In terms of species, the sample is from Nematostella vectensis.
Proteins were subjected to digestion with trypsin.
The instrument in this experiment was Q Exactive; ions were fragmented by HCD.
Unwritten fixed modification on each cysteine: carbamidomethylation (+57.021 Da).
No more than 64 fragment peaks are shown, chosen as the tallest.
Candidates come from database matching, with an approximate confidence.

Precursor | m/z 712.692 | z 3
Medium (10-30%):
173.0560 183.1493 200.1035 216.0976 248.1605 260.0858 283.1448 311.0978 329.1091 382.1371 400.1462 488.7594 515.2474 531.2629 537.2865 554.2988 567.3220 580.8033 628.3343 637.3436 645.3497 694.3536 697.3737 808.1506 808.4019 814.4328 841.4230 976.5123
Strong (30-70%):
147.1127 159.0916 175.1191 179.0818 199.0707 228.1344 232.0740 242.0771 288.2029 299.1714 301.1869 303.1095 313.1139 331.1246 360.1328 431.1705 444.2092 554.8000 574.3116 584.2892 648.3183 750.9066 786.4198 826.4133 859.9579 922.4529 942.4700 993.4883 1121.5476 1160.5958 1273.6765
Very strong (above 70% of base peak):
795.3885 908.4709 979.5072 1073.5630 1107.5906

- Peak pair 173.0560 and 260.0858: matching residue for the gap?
  Gap: 87.0298 | Match: serine (S) | Residue mass: 87.0320

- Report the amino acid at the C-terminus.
  Lysine [K].

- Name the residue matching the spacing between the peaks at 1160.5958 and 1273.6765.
  Taking the difference yields 113.0807, in agreement with leucine or isoleucine (L/I), residue mass 113.0841.

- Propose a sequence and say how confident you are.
  DGSSAFAGAVISPHYDSLLTK (prob. 99%)

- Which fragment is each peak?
  147.1127 is y1+, 173.0560 is b2+, 200.1035 is internal AGA, 228.1344 is internal GAV, 242.0771 is b3-H2O+, 248.1605 is y2+, 260.0858 is b3+, 299.1714 is internal AGAV, 329.1091 is b4-H2O+, 400.1462 is b5-H2O+, 488.7594 is y8++, 537.2865 is y9++, 580.8033 is y10++, 628.3343 is y11-H2O++, 637.3436 is y11++, 750.9066 is y14++, 786.4198 is y15++, 859.9579 is y16++, 976.5123 is y8+, 1073.5630 is y9+, 1160.5958 is y10+, 1273.6765 is y11+